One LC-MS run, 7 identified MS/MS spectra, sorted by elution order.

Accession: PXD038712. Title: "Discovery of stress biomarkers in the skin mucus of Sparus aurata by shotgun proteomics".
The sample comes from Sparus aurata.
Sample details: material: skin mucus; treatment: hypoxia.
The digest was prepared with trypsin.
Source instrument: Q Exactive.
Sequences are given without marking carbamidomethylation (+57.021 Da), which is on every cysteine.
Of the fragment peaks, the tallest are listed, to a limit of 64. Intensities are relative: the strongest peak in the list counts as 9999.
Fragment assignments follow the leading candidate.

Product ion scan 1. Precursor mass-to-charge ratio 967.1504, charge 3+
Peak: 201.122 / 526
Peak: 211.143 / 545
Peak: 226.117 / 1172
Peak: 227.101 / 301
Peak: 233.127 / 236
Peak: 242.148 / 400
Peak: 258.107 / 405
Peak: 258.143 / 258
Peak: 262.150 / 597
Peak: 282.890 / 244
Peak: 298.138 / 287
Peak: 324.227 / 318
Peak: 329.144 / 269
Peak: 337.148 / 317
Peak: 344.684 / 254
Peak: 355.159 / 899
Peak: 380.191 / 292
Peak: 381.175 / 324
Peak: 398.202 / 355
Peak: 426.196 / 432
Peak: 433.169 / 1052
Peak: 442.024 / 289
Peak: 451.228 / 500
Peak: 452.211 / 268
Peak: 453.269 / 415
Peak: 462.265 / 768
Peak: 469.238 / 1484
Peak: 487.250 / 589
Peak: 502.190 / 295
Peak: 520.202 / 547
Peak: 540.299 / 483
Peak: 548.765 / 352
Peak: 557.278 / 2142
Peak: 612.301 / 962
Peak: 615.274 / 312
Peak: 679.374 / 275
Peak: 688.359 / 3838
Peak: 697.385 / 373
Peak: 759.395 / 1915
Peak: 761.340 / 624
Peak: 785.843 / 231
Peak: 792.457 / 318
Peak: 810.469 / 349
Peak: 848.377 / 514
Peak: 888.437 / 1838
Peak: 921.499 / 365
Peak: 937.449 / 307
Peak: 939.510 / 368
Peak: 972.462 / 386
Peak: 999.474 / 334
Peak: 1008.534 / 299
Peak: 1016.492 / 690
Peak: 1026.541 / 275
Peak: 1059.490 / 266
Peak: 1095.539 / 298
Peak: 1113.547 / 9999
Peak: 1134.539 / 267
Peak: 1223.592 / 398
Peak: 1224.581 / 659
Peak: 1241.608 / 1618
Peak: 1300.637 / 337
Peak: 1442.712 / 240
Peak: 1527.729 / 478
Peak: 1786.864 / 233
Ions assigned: b2 at 201.122, internal PI at 211.143, internal QP at 226.117, internal PE at 227.101, internal IQ at 242.148, internal QE at 258.107, b3 at 258.143, y2 at 262.150, internal EAP at 298.138, internal PII at 324.227, internal QEA at 329.144, internal PQE-H2O at 337.148, y6^2 at 344.684, internal PQE at 355.159, b5-H2O at 398.202, internal PQEA at 426.196, internal PYGD at 433.169, internal PIIE at 453.269, y4 at 462.265, b6-H2O at 469.238, b6 at 487.250, internal PYGDS at 520.202, internal PIIES at 540.299, y10-NH3^2 at 548.765, y10^2 at 557.278, y11-H2O^2 at 612.301, b8-H2O at 679.374, y6 at 688.359, b8 at 697.385, y7 at 759.395, b9-H2O at 792.457, b9 at 810.469, y8 at 888.437, b10-H2O at 921.499, y17^2 at 937.449, b10 at 939.510, y9-NH3 at 999.474, b11-H2O at 1008.534, y9 at 1016.492, b11 at 1026.541, y10-H2O at 1095.539, y10 at 1113.547, y11-H2O at 1223.592, y11-NH3 at 1224.581, y11 at 1241.608, b16-H2O at 1527.729, b18 at 1786.864
Proposed peptides:
1) SLGTGAPIIESPYGDSIQPQEAPESISR (confidence 0.99)
From protein: Cleavage stimulation factor, 3' pre-RNA, subunit 2 (CSTF2, A0A671W9D6)

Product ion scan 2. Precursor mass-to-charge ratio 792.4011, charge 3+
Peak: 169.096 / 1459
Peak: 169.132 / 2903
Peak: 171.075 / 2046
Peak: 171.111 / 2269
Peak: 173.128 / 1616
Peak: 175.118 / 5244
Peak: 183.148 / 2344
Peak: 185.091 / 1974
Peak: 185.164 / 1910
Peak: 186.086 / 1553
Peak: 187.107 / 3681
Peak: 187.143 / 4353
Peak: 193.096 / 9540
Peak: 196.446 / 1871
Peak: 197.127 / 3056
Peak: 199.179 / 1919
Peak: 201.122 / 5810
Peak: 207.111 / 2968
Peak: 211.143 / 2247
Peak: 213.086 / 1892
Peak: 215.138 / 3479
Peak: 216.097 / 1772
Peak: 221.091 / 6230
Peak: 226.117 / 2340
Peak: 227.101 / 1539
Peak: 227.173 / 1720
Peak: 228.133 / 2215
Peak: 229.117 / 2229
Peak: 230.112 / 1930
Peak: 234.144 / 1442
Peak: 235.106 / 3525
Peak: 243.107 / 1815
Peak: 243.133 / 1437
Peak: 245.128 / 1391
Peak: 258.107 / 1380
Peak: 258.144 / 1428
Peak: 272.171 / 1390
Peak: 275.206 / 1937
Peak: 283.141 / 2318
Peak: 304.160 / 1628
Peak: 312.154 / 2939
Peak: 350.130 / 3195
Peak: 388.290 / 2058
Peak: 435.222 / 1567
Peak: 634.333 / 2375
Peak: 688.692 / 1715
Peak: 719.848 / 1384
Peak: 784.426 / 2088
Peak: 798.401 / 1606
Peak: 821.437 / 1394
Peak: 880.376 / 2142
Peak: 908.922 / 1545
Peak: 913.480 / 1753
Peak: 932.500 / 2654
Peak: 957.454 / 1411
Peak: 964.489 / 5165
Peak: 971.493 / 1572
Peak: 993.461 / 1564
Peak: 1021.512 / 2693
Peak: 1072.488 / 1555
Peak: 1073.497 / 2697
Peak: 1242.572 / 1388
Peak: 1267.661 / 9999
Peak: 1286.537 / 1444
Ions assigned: a2 at 193.096, b2 at 221.091, y2 at 275.206, y3 at 388.290, b4 at 435.222, y12^2 at 634.333, y17^2 at 913.480, y9 at 932.500, y19^2 at 1021.512, y12 at 1267.661
Proposed peptides:
1) GYLTDLNSMIPTHGGDISDIKK (confidence 0.90)
From protein: Pre-mRNA-processing factor 6 (PRPF6, A0A671WGW6)

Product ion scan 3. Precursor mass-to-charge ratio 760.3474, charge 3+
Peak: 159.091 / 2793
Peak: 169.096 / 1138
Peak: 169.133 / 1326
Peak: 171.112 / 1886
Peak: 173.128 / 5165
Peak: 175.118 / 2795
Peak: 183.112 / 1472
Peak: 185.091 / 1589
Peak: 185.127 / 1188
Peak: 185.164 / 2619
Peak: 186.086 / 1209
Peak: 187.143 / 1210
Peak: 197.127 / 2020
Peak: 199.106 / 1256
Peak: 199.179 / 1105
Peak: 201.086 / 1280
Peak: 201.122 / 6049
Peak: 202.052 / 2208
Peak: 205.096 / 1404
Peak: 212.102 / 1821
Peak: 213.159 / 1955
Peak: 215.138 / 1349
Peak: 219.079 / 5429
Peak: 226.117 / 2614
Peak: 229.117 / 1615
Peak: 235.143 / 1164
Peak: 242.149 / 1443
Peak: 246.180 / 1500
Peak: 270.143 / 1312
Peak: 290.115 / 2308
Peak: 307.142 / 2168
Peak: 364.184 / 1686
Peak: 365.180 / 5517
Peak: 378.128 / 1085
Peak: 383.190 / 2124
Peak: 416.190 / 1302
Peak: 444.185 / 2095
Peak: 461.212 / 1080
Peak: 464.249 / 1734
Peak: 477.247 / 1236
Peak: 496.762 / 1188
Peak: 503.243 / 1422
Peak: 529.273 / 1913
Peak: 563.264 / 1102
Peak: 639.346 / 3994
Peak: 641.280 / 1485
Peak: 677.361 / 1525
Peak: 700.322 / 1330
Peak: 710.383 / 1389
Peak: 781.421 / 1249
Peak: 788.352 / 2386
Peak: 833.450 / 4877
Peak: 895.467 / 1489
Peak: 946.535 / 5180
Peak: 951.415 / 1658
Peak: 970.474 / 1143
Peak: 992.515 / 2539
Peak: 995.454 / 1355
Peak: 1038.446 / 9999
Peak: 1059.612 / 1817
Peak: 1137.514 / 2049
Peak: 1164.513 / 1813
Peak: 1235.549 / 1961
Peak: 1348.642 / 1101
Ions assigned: immonium W at 159.091, b2 at 219.079, b3-CH4SO at 226.117, y2 at 246.180, b3 at 290.115, y5 at 563.264, y6 at 700.322, y17^2 at 995.454, y10 at 1164.513, y11 at 1235.549, y12 at 1348.642
Proposed peptides:
1) AM(ox)APTWEQLATSFEHSDDVK (confidence 0.90)
From protein: protein disulfide-isomerase (TXNDC5, A0A671VRA8)
Likely co-fragmented peptide: FGANAILGVSLAVCK, charge 2, m/z 760.42; its peaks: b2 at 205.096, y2 at 307.142, b5 at 461.212, y4 at 477.247, y6 at 677.361, y8 at 833.450, y9 at 946.535, y10 at 1059.612

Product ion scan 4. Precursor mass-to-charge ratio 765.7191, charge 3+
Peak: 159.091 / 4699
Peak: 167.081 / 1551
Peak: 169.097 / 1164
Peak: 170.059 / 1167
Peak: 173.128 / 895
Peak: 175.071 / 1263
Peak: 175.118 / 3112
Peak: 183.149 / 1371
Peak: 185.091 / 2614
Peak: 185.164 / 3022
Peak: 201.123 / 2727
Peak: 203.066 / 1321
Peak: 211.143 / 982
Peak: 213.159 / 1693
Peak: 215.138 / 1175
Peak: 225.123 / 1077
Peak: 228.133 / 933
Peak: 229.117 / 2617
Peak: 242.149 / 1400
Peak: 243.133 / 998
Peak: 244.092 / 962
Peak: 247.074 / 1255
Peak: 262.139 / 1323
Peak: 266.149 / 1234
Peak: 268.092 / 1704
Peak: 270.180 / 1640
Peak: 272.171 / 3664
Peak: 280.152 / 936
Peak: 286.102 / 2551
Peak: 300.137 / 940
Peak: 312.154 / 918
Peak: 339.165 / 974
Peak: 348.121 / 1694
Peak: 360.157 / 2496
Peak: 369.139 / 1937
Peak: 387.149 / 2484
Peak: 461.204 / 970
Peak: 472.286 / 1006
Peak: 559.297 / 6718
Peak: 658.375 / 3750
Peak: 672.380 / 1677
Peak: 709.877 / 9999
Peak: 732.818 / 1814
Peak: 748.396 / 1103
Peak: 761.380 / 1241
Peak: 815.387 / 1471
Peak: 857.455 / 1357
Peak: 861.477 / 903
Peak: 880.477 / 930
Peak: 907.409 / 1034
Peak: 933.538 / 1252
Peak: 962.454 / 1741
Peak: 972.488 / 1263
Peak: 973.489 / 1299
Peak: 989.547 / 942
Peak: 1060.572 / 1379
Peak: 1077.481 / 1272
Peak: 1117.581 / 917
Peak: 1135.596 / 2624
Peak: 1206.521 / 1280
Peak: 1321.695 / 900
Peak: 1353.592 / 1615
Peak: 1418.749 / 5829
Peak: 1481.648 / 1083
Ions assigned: a2 at 175.071, b2 at 203.066, y2 at 262.139, b3-H2O at 286.102, internal TMD at 348.121, internal MDL at 360.157, b4-H2O at 387.149, internal TMDL at 461.204, y10-H2O^2 at 559.297, y6 at 658.375, y13^2 at 709.877, y16^2 at 880.477, y8 at 933.538, y10-H2O at 1117.581, y10 at 1135.596, y12 at 1321.695, y13 at 1418.749
Proposed peptides:
1) DSTTMDLLPSVSDFKPSVLDK (confidence 0.90)
From protein: Family with sequence similarity 83 member Hb (fam83hb, A0A671UF93)

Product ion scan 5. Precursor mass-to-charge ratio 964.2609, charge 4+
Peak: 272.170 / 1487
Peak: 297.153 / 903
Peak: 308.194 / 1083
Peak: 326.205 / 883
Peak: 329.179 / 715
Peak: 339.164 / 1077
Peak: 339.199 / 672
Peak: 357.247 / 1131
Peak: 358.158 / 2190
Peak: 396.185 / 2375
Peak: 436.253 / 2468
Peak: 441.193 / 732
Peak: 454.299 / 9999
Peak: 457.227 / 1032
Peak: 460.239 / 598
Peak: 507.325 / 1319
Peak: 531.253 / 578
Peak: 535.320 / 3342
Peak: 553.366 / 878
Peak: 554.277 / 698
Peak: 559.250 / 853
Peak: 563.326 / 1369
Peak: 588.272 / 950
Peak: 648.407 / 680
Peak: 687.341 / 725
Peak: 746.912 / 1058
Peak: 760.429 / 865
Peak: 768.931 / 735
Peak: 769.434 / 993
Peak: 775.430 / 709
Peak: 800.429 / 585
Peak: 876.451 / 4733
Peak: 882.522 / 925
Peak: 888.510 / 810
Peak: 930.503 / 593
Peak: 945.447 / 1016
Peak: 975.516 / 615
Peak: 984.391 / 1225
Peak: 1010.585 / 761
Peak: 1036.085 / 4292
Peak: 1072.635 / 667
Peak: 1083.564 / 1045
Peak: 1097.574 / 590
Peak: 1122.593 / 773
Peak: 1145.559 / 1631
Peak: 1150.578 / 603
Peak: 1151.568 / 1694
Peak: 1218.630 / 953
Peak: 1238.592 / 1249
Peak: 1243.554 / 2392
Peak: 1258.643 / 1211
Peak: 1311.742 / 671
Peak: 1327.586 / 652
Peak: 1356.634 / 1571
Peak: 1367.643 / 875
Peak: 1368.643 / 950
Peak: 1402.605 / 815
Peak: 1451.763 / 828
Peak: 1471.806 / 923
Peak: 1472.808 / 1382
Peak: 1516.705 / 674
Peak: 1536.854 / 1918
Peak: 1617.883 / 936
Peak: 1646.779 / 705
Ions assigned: internal LPP at 308.194, internal PLQ at 339.199, y3 at 357.247, internal PPLQ at 436.253, y4 at 454.299, internal PPLQV at 535.320, y5 at 553.366, internal PFGTGQ at 588.272, y14^2 at 768.931, y14^2 M+1 at 769.434, y8 at 882.522, b9 at 984.391, y9 at 1010.585, y19^2 at 1036.085, y12 at 1311.742, y14 at 1536.854
Proposed peptides:
1) ISSSFDTMDPFGTGQVLPPLQVPQSTLQDTIVPPLK (confidence 0.90)
From protein: Protein transport protein Sec31A (SEC31B, A0A671XY19)

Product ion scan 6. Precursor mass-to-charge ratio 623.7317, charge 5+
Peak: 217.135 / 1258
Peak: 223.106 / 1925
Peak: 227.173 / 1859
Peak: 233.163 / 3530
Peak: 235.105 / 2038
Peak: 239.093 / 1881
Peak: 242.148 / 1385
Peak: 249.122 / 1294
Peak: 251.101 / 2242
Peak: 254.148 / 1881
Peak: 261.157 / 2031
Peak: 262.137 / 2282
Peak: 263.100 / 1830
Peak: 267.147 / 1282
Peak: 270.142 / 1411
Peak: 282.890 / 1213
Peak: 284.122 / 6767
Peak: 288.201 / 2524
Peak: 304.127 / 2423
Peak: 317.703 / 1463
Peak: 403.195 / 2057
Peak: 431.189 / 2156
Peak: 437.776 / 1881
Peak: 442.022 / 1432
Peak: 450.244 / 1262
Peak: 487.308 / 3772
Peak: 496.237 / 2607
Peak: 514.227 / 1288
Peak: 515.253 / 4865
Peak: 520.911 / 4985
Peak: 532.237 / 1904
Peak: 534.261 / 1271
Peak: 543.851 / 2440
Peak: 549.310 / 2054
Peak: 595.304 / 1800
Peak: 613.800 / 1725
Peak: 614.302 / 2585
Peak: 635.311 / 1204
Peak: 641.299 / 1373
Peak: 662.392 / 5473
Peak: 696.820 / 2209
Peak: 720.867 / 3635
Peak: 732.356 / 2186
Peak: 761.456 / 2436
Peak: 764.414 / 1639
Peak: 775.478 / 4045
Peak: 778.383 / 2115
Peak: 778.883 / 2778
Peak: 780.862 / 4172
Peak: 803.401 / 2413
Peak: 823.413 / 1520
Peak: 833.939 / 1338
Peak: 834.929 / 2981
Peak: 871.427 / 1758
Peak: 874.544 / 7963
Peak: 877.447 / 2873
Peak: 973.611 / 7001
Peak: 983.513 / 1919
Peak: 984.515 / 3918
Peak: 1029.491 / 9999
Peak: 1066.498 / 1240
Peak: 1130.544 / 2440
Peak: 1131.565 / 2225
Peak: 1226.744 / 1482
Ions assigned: internal SY-CO at 223.106, b2 at 227.173, internal SF at 235.105, internal FT at 249.122, internal SY at 251.101, y2 at 262.137, internal DF at 263.100, internal PAD at 284.122, internal FPAD at 431.189, b8^2 at 437.776, b9^2 at 487.308, y4 at 496.237, y9^2 at 515.253, y14^3 at 520.911, internal PADFT at 532.237, internal PEAHV at 534.261, b10^2 at 543.851, b5 at 549.310, y5 at 595.304, b6 at 662.392, y12^2 at 696.820, y6 at 732.356, b7 at 775.478, y14^2 at 780.862, y7 at 803.401, b8 at 874.544, b9 at 973.611, y9 at 1029.491, y10 at 1130.544, b12-H2O at 1226.744
Proposed peptides:
1) ILAHNLIVVIASYFPADFTPEAHVSFDK (confidence 0.99)
From protein: Hemoglobin subunit alpha-B-like (LOC115576217, A0A671UGD7)

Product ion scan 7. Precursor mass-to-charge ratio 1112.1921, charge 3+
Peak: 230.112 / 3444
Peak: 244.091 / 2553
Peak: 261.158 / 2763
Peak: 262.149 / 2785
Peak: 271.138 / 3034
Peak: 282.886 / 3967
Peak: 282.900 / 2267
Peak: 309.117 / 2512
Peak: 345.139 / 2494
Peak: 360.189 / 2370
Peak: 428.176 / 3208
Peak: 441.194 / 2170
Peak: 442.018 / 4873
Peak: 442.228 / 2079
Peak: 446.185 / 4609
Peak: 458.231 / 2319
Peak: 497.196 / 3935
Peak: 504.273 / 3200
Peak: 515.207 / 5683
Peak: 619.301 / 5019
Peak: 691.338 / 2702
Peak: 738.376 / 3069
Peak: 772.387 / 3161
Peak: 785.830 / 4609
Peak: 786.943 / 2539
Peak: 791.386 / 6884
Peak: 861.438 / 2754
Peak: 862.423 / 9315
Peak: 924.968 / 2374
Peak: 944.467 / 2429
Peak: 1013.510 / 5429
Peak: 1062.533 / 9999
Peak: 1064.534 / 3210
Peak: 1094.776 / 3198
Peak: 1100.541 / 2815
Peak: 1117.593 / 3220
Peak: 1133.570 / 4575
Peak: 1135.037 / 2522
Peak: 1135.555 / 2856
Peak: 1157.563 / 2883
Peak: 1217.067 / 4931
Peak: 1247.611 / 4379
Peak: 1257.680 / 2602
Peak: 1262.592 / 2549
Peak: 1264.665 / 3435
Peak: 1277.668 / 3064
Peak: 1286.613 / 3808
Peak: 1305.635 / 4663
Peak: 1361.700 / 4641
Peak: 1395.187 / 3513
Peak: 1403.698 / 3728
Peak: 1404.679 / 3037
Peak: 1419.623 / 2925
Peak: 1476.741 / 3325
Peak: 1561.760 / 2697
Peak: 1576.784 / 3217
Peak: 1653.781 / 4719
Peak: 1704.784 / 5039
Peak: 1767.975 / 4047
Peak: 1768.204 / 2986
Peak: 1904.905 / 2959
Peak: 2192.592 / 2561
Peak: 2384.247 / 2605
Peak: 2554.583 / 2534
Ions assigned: y2 at 262.149, b3 at 345.139, b4-H2O at 428.176, b4 at 446.185, y4 at 504.273, b5-H2O at 515.207, y5 at 619.301, y7 at 791.386, y8 at 862.423, y10 at 1062.533, y11 at 1133.570, y12 at 1247.611, y16 at 1704.784, y18 at 1904.905
Proposed peptides:
1) (ac)-SSQTSFGSSMLFQSINDDLNASLATADELSR (confidence 0.90)
From protein: Protein phosphatase 1, regulatory subunit 13 like (ppp1r13l, A0A671XLK4)